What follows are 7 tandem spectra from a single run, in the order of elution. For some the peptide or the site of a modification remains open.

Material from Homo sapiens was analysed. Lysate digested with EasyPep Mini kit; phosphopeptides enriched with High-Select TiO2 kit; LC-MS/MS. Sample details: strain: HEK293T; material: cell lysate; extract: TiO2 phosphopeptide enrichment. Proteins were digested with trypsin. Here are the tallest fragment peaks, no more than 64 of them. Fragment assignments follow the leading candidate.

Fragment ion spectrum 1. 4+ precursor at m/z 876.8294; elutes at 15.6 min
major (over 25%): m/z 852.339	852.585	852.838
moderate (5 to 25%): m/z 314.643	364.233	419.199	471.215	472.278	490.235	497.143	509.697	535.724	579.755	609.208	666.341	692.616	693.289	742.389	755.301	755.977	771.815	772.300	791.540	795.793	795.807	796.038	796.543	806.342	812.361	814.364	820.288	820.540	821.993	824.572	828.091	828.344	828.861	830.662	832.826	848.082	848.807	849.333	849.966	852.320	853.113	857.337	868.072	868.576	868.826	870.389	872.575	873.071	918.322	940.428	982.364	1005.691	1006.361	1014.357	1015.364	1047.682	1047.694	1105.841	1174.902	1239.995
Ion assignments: {"prec-H3PO4⁴⁺+2i": 852.838, "prec-H3PO4⁴⁺+i": 852.585, "prec-H3PO4⁴⁺": 852.339, "y31⁴⁺": 820.288, "y31⁴⁺+i": 820.540, "y10": 940.428, "y30³⁺": 1047.694, "y8": 812.361, "b29³⁺": 1005.691, "b3": 364.233, "b14-H3PO4²⁺": 755.301, "b21²⁺": 1174.902, "y4": 490.235, "prec-NH3⁴⁺": 872.575}
Candidate: LIHGEDS(+79.97)DSEGEEEGRGSS(+79.97)GC(+57.02)SEAGGAGHEEGR
Estimated probability: 0.10
Other contenders: LIHGEDS(+79.97)DSEGEEEGRGS(+79.97)SGC(+57.02)SEAGGAGHEEGR (prob. 0.10); LIHGEDSDS(+79.97)EGEEEGRGSS(+79.97)GC(+57.02)SEAGGAGHEEGR (prob. 0.05); LIHGEDS(+79.97)DS(+79.97)EGEEEGRGSSGC(+57.02)SEAGGAGHEEGR (prob. 0.05)

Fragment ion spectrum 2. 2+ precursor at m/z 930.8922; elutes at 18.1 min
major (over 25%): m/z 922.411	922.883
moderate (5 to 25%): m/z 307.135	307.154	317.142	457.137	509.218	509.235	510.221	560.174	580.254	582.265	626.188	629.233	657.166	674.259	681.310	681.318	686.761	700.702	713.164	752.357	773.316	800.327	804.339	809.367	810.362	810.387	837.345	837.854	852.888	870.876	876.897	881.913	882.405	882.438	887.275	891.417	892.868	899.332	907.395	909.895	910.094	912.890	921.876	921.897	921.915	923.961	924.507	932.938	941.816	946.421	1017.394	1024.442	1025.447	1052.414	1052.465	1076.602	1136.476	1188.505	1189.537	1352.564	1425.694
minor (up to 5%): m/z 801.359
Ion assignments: {"b4": 560.174, "prec-H2O²⁺": 921.876, "b3": 317.142, "prec-H3PO4²⁺": 881.913, "y4": 509.218, "y8": 946.421, "b11": 1352.564, "y6": 681.310, "y10": 1188.505, "y5": 580.254, "y7": 809.367, "b8": 1052.414}
Candidate: STQY(+79.97)LNQHQTAAMC(+57.02)K
Estimated probability: 0.95

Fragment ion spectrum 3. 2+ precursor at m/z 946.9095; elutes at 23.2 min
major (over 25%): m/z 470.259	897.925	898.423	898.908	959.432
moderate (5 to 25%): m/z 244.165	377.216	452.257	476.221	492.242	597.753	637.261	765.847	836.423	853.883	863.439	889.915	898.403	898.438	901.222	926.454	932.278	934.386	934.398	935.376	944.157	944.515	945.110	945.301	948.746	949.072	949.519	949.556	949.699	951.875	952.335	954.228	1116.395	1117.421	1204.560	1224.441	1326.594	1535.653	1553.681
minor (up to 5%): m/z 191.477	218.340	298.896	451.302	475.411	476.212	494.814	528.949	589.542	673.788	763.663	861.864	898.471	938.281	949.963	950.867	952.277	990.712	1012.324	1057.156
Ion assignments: {"prec-H3PO4²⁺+i": 898.423, "prec-H3PO4²⁺": 897.925, "y4": 470.259, "b9": 959.432, "y4-H2O": 452.257, "y8": 934.386, "y2": 244.165, "y8-H3PO4": 836.423, "y5": 637.261, "b5-H3PO4": 476.212}
Candidate: T(+79.97)SSAFVGKTPEAS(+79.97)PEPK
Estimated probability: 0.80

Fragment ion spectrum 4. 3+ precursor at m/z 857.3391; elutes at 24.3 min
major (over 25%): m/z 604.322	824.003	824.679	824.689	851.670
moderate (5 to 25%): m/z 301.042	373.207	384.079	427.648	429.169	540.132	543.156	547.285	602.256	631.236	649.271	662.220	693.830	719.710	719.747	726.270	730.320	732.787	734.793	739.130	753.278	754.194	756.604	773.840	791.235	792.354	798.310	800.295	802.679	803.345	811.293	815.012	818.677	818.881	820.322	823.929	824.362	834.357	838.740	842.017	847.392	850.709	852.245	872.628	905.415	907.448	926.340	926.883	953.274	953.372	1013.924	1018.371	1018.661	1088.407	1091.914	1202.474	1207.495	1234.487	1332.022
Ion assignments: {"prec-NH3³⁺": 851.670, "prec-H3PO4³⁺": 824.679, "y5": 604.322, "b3": 384.079, "b11²⁺": 662.220, "b10-H3PO4": 1088.407, "y8": 905.415, "b5-H3PO4": 540.132}
Candidate: S(+79.97)SESS(+79.97)PNHSLHNEVADDSQLEK
Estimated probability: 0.35
Other contenders: SSES(+79.97)S(+79.97)PNHSLHNEVADDSQLEK (prob. 0.15); SS(+79.97)ESS(+79.97)PNHSLHNEVADDSQLEK (prob. 0.10); S(+79.97)SES(+79.97)SPNHSLHNEVADDSQLEK (prob. 0.10)

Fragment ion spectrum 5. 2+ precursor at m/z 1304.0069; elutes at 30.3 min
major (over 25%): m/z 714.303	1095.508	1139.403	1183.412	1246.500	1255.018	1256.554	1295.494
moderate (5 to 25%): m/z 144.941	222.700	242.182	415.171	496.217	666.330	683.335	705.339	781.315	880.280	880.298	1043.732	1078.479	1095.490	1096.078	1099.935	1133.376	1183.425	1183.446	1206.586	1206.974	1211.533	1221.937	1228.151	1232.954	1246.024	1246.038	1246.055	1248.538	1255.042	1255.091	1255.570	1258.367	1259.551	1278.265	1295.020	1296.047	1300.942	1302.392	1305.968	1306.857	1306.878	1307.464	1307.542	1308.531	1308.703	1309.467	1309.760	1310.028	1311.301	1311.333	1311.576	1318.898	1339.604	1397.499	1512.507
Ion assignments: {"prec-H3PO4²⁺": 1255.018, "y19²⁺": 1183.412, "prec-NH3²⁺": 1295.494, "b9": 1139.403, "b4": 496.217, "y6": 705.339, "b20-H2O²⁺": 1221.937, "y9": 1095.490, "b2": 242.182, "y9-NH3": 1078.479, "b12": 1512.507, "b7-H3PO4": 781.315, "b11": 1397.499}
Candidate: KLSS(+79.97)SS(+79.97)EPYEEDEFNDDQSIK
Estimated probability: 0.15
Other contenders: KLSSS(+79.97)S(+79.97)EPYEEDEFNDDQSIK (prob. 0.15); KLS(+79.97)SSS(+79.97)EPYEEDEFNDDQSIK (prob. 0.15); KLSS(+79.97)S(+79.97)SEPYEEDEFNDDQSIK (prob. 0.10)

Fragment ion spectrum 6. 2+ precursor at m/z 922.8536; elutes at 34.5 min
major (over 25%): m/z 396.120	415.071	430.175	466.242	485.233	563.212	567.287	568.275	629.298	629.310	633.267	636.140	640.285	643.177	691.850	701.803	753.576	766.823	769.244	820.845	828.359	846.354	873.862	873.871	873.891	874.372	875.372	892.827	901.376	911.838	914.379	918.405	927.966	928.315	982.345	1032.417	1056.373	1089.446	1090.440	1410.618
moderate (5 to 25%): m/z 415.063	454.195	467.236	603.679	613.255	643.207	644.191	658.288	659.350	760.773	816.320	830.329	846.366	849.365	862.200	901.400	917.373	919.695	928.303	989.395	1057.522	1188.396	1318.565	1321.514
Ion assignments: {"b5": 643.177, "y7": 846.354, "y4": 466.242, "y10": 1089.446, "b3": 415.071, "y5": 629.310, "b8": 928.315, "prec-H3PO4²⁺": 873.862, "b4-H3PO4": 430.175, "b9-H3PO4": 901.376, "b10": 1056.373, "y9": 1032.417, "b8-H3PO4": 830.329, "b6-H3PO4": 658.288}
Candidate: S(+79.97)C(+57.02)SLDLGDAGC(+57.02)YGYAR
Estimated probability: 0.60
Other contenders: SC(+57.02)S(+79.97)LDLGDAGC(+57.02)YGYAR (prob. 0.40)

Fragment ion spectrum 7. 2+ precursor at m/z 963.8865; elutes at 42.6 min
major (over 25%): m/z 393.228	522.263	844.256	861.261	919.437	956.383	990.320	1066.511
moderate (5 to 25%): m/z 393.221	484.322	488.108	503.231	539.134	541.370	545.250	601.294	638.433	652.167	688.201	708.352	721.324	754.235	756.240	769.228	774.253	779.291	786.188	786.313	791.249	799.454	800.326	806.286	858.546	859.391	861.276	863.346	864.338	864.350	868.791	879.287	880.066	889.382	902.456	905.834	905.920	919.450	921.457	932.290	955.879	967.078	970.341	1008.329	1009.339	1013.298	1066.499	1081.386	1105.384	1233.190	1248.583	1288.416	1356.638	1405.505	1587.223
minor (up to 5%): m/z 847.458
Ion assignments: {"y7": 919.437, "b8-H2O": 990.320, "y8": 1066.511, "b7": 861.261, "y4": 522.263, "y13²⁺": 864.338, "y5": 708.352, "y3": 393.221, "b8+i": 1009.339, "b8": 1008.329, "int(EY(+79.97)D)": 488.108, "b9": 1105.384, "b11": 1405.505, "int(FPNW)": 545.250}
Candidate: AQEY(+79.97)DSSFPNWEFAR
Estimated probability: 0.90
Other contenders: AQEYDS(+79.97)SFPNWEFAR (prob. 0.05)